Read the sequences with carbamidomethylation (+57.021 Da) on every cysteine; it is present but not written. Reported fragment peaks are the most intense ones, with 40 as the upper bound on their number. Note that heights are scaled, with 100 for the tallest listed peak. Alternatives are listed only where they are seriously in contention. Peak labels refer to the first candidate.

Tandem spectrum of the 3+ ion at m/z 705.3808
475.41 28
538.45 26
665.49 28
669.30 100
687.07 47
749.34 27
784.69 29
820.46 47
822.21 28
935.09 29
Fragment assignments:
ion	m/z
y_5	475.41
y_18^2	822.21
b_15^2	749.34
b_16^2	784.69
b_17^2	820.46
b_20^2	935.09
b_13-18^2	669.30
Candidate: MLQVEEALAAVLSAAAASAAAR
Match confidence: about even

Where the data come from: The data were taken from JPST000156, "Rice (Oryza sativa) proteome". The origin of the sample is Oryza sativa. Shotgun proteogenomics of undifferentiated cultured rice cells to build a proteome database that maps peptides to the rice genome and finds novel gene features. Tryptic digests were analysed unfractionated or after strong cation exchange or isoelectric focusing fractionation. Experimental condition: material: undifferentiated cultured cells; extract: tryptic digest. The peptides result from digestion with trypsin. The spectra were recorded on LTQ Orbitrap. Fragment tolerance: 0.5 m/z.